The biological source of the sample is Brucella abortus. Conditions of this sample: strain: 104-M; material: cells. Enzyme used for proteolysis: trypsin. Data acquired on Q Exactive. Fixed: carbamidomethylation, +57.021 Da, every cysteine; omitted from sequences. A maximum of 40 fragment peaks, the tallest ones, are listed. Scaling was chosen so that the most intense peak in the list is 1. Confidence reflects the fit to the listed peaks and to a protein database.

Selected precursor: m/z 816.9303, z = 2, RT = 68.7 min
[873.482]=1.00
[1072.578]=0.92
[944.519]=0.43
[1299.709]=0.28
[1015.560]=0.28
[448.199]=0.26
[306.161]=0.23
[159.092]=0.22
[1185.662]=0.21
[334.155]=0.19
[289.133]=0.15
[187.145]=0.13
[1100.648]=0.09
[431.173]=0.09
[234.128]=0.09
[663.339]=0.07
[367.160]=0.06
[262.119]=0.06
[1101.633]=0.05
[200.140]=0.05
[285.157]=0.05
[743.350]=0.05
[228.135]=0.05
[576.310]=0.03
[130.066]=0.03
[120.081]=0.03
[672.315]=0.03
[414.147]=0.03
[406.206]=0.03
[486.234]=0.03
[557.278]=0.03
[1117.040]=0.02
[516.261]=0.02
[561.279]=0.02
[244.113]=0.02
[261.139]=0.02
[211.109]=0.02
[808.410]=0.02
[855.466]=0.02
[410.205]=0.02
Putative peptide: WFNLGAAPLSGLSGSR
Certainty: near certain
Modified residues: none | Molecular formula: C74H113N21O21 | Theoretical neutral mass: 1631.8420 Da | Explained intensity: 85% | Protein: Hypothetical membrane protein (BruAb2_0639, Q577Y4) | Protein positions: 787-802 | Precursor neutral mass: 1631.846 Da | Residues whose order the peaks leave open: W1-F2, P8-L9, G11-L12, S13-R16
Assignments:
873.48 y9
1072.58 y12
944.52 y10
1299.71 y14
1015.56 y11
448.20 b3
306.16 a2
159.09 Imm-W
1185.66 y13
334.16 b2
431.17 b3-NH3
663.34 y7
262.12 int. FN
200.14 int. NL-CO
285.16 int. NLG
743.35 b7-NH3
228.14 int. NL
576.31 y6
120.08 Imm-F
672.32 b6-NH3
406.21 y4
561.28 b4
808.41 precursor-NH3²⁺
855.47 y9-H2O